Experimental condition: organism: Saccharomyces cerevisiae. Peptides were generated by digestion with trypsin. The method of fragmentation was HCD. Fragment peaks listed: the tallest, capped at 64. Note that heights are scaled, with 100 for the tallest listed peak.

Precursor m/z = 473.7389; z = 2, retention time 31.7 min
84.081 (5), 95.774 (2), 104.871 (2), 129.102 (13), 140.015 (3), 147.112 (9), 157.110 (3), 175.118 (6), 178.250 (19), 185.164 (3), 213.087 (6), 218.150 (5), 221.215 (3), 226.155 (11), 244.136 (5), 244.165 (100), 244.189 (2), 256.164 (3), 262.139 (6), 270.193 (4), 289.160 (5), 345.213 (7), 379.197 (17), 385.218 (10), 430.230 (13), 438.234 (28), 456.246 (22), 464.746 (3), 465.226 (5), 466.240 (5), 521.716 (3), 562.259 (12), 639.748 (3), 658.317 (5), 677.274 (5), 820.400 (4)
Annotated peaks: 175.118 = y1 +R; 289.160 = y2 +N; 562.259 = y5 +GSE; 677.274 = y6 +N[+0.9840]; 270.193 = b2 +RL; 385.218 = b3 +N[+0.9840]; 658.317 = b6 +GSE; 157.110 = y1-H2O; 465.226 = prec-NH3^2+
Call: RLN[+0.9840]GSENR, probability 60%
Observed mass: 945.463 Da